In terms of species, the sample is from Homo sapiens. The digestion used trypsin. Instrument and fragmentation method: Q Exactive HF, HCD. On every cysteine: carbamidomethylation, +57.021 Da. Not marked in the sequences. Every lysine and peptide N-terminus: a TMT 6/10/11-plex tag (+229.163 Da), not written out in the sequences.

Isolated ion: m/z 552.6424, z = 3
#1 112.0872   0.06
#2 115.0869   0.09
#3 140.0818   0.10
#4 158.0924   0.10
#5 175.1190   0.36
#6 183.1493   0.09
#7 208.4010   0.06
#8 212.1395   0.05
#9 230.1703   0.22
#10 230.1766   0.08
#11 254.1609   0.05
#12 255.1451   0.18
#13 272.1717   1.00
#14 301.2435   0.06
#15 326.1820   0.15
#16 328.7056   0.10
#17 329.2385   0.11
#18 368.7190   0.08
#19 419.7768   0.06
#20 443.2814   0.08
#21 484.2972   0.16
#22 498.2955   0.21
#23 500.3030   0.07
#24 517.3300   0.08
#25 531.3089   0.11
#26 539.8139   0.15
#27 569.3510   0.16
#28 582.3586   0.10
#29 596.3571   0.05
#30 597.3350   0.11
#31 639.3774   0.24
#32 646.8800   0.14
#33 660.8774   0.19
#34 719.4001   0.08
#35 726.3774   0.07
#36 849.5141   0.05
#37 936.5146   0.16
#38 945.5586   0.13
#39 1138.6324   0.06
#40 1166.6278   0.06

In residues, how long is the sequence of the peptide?
12 residues in total.

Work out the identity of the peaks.
272.17 is y2, 175.12 is y1, 639.38 is b4-17, 230.17 is tag ion, 498.30 is b7^2, 255.15 is y2-17, 936.51 is y8-64, 531.31 is precursor-64^3, 329.24 is b1, 597.34 is y5-64, 328.71 is b4^2, 158.09 is y1-17, 368.72 is b5-17^2, 443.28 is b2, 726.38 is y6-64, 500.30 is b3, 112.09 is imm(R-17), 301.24 is a1, 254.16 is y2-18, 849.51 is b6-17

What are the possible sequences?
1. VNGRPLEM(ox)IEPR: almost certain